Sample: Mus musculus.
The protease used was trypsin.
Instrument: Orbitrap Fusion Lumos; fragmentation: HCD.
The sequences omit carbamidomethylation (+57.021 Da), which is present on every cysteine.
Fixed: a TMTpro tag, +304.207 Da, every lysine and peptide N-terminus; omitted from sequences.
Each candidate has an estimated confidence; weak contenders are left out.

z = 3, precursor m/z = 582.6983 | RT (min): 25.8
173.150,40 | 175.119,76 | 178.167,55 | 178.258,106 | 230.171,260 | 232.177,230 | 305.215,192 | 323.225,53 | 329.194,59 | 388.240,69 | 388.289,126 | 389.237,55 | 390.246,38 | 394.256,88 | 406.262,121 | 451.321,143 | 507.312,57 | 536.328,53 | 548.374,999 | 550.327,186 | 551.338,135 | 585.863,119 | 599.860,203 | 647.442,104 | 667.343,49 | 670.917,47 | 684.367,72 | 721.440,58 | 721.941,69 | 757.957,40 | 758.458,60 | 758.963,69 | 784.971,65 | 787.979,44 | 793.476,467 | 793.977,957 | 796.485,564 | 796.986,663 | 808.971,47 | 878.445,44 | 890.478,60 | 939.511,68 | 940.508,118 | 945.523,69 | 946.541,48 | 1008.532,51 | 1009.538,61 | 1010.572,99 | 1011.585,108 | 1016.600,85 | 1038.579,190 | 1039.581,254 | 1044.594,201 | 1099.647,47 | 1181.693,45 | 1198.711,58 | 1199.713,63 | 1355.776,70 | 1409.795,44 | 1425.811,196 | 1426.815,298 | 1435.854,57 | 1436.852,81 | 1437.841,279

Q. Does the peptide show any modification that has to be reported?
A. Negative.

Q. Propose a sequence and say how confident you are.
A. TTCKVPK 0.99

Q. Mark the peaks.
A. 451.321 (y1) | 548.374 (y2) | 647.442 (y3) | 670.917 (y6++) | 406.262 (b1) | 507.312 (b2) | 667.343 (b3) | 1099.647 (b4) | 550.327 (b4++) | 1198.711 (b5) | 599.860 (b5++) | 1181.693 (b5-NH3) | 305.215 (intact tag) | 1199.713 (b5 13C)

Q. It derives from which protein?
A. Titin (Ttn, A2ASS6), residues 18758 to 18764.

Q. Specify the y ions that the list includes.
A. y1, y2, y3 and y6.

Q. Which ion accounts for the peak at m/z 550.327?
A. At m/z 550.327: b4++, corresponding to the first 4 residues (TTCK), charge 2+.

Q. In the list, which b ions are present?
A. b1, b2, b3, b4 and b5.